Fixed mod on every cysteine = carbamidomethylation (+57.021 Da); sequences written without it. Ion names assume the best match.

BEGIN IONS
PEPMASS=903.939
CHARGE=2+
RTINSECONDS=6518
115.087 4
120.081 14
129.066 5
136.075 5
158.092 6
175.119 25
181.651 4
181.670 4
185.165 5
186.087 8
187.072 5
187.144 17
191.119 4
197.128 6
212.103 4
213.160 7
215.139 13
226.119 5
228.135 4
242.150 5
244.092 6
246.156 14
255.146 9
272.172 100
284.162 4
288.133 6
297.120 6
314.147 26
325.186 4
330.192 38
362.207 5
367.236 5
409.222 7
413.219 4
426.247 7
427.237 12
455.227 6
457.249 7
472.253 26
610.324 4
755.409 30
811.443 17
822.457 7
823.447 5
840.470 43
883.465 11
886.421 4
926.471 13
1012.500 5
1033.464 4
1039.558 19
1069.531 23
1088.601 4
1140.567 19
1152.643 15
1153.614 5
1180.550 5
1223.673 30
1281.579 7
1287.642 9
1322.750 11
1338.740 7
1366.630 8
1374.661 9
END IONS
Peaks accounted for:
  175.119 y1 +R
  272.172 y2 +P
  1033.464 y9
  1281.579 y11 +TF
  186.087 b2 +NA
  314.147 b3 +Q
  255.146 y2-NH3
  297.120 b3-NH3
  409.222 b4-H2O
  610.324 b6-NH3
  1287.642 b12-H2O
  158.092 a2
  120.081 F immonium
Candidate sequences:
1) NAQLVTFTAMDIDDPR: 0.99
Modified residues: none
Formula: C77H123N21O27S
Calculated monoisotopic mass: 1805.8618 Da
From protein: ESX-3 secretion-associated protein EspG3 (espG3, P9WJC7)
Protein positions: 127-142
Another precursor seems to contribute: GEGQLVAIIDTGVQPGPR (2+), giving b2 187.072, b3 244.092, y4 426.247, y8 811.443, y9 926.471, y10 1039.558, y11 1152.643, y12 1223.673, y13 1322.750

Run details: Material from Mycobacterium tuberculosis H37Rv was analysed. Enzyme used for proteolysis: trypsin. Note that the instrument was Orbitrap Eclipse.